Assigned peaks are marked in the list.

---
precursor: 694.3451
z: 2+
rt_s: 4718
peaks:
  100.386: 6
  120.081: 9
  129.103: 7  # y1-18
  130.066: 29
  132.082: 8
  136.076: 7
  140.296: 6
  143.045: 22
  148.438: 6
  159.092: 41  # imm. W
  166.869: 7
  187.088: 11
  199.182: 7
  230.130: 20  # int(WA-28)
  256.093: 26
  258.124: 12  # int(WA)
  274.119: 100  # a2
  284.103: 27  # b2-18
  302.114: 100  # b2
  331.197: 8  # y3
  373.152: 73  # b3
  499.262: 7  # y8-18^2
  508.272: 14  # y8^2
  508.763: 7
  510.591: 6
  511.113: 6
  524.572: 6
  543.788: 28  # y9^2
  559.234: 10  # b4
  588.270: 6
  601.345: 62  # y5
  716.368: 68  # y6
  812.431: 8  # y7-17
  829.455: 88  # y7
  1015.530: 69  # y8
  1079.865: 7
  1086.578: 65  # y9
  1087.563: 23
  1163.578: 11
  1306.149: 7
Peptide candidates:
- DWAWIDNRPSK, very high
Molecular formula: C63H90N18O18; Share of listed intensity explained: 78%; Backbone bonds with an ion: 6 of 10; Precursor neutral mass: 1386.676 Da; Order taken from the database: D1-W2, N7-R8, P9-K11

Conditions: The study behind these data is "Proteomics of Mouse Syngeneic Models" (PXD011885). This sample is of Mus musculus origin. Recorded for this sample: strain: EL4; tumor type: T cell lymphoma; extract: membrane-enriched fraction. Cleaved with trypsin. Data were collected with HCD fragmentation on Q Exactive.